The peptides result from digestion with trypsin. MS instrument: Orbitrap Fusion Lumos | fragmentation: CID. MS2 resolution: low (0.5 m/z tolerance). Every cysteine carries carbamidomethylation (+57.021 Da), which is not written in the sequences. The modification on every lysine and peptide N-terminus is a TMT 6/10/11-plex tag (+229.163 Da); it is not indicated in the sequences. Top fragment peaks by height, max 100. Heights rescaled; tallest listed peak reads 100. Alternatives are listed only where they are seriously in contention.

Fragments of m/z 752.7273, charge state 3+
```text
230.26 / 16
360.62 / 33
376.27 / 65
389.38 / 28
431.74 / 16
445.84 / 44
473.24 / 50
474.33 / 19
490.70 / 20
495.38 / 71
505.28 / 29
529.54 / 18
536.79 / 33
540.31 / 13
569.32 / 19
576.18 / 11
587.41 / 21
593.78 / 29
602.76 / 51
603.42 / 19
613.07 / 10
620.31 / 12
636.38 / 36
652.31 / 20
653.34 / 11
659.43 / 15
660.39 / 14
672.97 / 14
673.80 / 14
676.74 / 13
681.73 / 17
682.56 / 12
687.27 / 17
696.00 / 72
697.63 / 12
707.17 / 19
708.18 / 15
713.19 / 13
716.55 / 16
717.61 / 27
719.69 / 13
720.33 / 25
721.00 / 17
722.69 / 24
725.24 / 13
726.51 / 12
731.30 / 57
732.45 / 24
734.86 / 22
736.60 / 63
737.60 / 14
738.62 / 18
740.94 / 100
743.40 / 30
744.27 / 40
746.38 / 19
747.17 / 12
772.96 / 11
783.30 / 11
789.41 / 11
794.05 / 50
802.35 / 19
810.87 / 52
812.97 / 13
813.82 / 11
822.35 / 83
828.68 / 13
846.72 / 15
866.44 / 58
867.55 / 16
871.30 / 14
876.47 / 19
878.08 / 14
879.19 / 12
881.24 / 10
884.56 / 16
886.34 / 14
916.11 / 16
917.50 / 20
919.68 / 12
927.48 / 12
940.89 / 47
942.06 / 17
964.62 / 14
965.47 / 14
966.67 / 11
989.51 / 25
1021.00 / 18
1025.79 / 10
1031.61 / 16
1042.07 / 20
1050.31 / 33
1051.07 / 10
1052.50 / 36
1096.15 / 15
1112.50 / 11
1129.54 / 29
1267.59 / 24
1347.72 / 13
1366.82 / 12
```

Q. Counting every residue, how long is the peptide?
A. A total of 15 residues.

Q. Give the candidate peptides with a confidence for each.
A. PIEHGIITNWDDMEK
Estimated confidence: near certain, 99%
Competing matches: none

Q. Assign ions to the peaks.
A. 376.27 = y1; 505.28 = y2; 636.38 = y3; 866.44 = y5; 1052.50 = y6; 1267.59 = y8; 965.47 = y14^2; 569.32 = b3; 989.51 = b7; 495.38 = b7^2; 602.76 = b9^2; 696.00 = b10^2; 810.87 = b12^2; 940.89 = b14^2; 536.79 = b8-H2O^2; 876.47 = b6 or b13^2; 867.55 = y5 isotope

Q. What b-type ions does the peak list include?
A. b3, b7, b9, b10, b12 and b14.

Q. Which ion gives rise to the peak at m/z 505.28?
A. m/z: 505.28 | Ion: y2 | Description: the last 2 residues (EK), charge 1+

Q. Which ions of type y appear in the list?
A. y1, y2, y3, y5, y6, y8 and y14.